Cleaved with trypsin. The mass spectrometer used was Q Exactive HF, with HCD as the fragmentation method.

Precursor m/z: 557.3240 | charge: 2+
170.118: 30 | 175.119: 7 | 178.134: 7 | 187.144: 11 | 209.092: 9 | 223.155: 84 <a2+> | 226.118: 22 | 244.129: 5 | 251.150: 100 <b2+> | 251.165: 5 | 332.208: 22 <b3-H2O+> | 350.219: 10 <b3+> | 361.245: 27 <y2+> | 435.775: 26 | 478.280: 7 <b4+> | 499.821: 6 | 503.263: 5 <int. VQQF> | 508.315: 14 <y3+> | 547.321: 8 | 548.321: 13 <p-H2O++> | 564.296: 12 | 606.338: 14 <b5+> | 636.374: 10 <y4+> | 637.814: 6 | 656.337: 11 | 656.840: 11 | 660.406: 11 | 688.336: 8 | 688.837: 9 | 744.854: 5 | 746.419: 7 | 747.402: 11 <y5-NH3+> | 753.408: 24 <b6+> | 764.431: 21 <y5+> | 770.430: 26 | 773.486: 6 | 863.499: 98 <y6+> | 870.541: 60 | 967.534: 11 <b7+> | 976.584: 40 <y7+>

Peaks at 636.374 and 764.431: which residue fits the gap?
Measured gap 128.057 versus residue mass 128.059: a match to glutamine (Q).

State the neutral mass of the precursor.
Multiplying (m/z − 1.00728) by 2 gives a neutral mass of 1112.633 Da.

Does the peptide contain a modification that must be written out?
Yes. What should be reported: hydroxyisobutyrylation on K7.

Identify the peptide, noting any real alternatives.
HLVQQFK[+86.0368]K
P(correct): 90%

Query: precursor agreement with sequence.
The error is -0.7 ppm relative to the theoretical m/z of 557.3244.